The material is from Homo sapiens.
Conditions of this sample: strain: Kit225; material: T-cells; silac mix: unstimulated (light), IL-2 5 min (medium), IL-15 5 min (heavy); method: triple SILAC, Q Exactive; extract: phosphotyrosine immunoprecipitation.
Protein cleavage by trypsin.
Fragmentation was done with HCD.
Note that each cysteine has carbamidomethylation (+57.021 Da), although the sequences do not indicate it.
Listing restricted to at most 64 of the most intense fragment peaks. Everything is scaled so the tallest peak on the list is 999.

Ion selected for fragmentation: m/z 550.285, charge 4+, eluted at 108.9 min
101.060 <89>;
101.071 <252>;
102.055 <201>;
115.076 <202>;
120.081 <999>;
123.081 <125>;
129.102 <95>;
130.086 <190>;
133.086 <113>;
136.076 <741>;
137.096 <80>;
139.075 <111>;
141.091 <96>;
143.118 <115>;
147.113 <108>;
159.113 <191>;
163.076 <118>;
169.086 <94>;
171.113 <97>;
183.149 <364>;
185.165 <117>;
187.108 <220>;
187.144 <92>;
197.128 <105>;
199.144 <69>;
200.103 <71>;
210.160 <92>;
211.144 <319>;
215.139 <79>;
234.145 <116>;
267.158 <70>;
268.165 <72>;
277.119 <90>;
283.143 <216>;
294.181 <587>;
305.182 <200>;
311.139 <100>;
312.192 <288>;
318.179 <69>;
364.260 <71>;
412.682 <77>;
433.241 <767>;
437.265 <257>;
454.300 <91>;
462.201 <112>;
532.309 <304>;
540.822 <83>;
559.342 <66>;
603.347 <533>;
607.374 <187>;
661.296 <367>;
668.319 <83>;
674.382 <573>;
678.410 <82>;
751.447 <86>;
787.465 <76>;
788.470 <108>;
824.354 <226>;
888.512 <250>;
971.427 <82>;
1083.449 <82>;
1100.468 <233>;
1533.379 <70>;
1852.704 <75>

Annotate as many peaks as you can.
- 147.113: y1
- 234.145: y2
- 305.182: y3
- 433.241: y5
- 532.309: y6
- 603.347: y7
- 674.382: y8
- 787.465: y9
- 888.512: y10
- 187.108: b2
- 462.201: b4
- 661.296: b6
- 824.354: b7
- 971.427: b8
- 1100.468: b9
- 129.102: y1-H2O
- 130.086: y1-NH3
- 540.822: y12-H2O^2
- 1083.449: b9-NH3
- 159.113: a2
- 143.118: internal AV-CO
- 171.113: internal AV
- 183.149: internal PL-CO
- 187.144: internal LT-CO
- 197.128: internal LT-H2O
- 200.103: internal AQ
- 211.144: internal PL
- 215.139: internal LT
- 277.119: internal FE
- 283.143: internal YF-CO
- 294.181: internal PLT-H2O
- 311.139: internal YF
- 312.192: internal PLT
- 101.071: Q immonium
- 102.055: E immonium
- 120.081: F immonium
- 136.076: Y immonium

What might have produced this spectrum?
  VSQM(ox)AQYFEPLTLAAVGAASK, probability 0.99

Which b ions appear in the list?
b2, b4, b6, b7, b8 and b9.

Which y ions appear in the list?
y1, y2, y3, y5, y6, y7, y8, y9 and y10.

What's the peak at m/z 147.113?
Ion: y1. m/z: 147.113. Corresponds to the last residue (K), charge 1+.

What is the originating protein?
Talin-1 (TLN1, Q9Y490), residues 1731 to 1751.